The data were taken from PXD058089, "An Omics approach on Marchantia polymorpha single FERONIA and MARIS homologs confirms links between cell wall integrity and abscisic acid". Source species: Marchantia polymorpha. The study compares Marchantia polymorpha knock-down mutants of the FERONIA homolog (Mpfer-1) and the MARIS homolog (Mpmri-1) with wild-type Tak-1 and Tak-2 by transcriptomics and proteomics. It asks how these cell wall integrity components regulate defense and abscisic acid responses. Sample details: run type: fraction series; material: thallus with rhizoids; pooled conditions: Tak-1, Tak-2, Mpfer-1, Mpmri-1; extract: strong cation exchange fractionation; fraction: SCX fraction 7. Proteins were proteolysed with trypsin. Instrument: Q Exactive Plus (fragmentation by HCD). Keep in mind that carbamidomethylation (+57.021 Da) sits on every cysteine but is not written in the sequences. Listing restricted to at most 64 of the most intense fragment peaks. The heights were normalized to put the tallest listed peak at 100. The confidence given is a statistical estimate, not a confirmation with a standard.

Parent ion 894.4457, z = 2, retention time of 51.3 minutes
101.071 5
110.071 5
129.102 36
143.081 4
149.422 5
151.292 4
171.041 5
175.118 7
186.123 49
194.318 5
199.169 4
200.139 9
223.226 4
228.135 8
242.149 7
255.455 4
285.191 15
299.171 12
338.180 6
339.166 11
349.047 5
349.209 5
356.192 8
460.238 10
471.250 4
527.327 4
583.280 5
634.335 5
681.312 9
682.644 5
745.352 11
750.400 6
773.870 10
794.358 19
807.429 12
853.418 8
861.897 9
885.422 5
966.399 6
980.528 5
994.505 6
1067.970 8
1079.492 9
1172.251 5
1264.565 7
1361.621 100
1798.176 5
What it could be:
1) AAVGKPGQLGDCPFSQR | confident
Modifications: only the fixed ones | Calculated mass: 1786.8785 Da | Intensity explained: 59% | Bond coverage: 10 of 16 | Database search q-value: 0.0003 | From protein: GST N-terminal domain-containing protein (AXG93_2884s1010, A0A176WL13) | Species: Marchantia polymorpha | Measured neutral mass: 1786.877 Da
Peak assignments: y12 = 1361.621, int(GK) = 186.123, y6 = 794.358, int(VGK) = 285.191, b4 = 299.171, y13^2 = 745.352, y14^2 = 773.870, y9 = 1079.492, y12^2 = 681.312, int(AVG) = 228.135, int(GQLG) = 356.192, y11 = 1264.565, b3 = 242.149, y1 = 175.118, y8 = 966.399, y5 = 634.335, imm Q = 101.071, b2 = 143.081